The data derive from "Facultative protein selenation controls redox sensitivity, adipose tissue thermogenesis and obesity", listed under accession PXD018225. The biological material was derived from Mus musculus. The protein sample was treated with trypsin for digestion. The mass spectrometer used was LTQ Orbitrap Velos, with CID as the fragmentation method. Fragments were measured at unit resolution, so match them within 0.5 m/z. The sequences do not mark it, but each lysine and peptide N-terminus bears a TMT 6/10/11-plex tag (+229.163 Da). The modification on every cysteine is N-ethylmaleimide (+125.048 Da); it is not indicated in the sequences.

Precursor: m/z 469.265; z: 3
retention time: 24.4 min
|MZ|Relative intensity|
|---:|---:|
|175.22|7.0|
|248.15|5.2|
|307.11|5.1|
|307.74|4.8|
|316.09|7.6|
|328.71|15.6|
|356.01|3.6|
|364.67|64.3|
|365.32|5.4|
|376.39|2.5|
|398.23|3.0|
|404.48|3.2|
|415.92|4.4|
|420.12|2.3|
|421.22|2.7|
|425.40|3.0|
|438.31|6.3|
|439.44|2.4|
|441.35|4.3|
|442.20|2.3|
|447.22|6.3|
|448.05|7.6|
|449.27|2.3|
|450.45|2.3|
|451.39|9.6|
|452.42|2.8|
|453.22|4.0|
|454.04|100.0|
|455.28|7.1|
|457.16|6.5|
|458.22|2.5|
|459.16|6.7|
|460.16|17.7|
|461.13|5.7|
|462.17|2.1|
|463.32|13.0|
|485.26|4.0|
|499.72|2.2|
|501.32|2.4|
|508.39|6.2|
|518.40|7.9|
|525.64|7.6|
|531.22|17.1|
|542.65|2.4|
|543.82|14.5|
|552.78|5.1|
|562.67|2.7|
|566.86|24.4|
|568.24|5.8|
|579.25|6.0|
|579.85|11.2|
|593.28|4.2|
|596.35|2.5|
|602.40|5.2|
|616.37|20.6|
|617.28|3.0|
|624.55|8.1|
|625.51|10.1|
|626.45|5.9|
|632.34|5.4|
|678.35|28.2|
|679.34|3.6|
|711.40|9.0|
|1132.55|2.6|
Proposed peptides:
* RLNDFAS[+27.9949]AVR - good, 85%
* none of these - speculative, 15%
Formula: C58[13C]4H101N18[15N]O18; Backbone bonds with an ion: 6 of 9; From protein: Cytochrome c oxidase subunit 5A, mitochondrial (Cox5a, P12787); Position in protein: 94-103
Annotated peaks: 175.22 y1+, 364.67 b4++, 438.31 b5++, 454.04 y8++, 460.16 y4+, 461.13 y4+ isotope, 463.32 parent-H2O+++, 531.22 y5+ or b7++, 566.86 b8++, 596.35 b3-NH3+, 616.37 b9++, 678.35 y6+, 679.34 y6+ isotope, 711.40 b4-NH3+, 1132.55 b8+